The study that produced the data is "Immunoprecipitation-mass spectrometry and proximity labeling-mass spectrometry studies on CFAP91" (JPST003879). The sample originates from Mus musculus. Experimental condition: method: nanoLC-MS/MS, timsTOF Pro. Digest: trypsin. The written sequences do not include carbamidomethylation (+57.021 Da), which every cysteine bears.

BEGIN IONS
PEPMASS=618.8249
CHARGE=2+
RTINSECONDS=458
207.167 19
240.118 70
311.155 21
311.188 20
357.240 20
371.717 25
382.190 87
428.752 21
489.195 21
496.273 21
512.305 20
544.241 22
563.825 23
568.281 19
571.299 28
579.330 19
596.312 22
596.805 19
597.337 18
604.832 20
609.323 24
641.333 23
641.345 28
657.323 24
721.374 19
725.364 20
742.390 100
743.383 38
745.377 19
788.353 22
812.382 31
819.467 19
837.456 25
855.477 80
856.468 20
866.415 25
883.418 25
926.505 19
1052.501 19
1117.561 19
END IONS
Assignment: (pyro)-QQAALTEHLSR [strong]
Mods: cyclisation to pyroglutamate on the N-terminus; Chemical formula: C52H85N17O18; Bond coverage: 5 of 10; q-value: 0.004; Source protein: Leucine-rich repeat-containing protein 46 (Lrrc46, Q9DAP0); Location: 221-231; Species: Mus musculus; Observed mass: 1235.635 Da; Order not shown by the fragments: Q1-A3, H8-R11
Fragment matches: y4 (512.305); b6 (596.312); y5 (641.333); y6-NH3 (725.364); y6 (742.390); y7-H2O (837.456); y7 (855.477); y8 (926.505)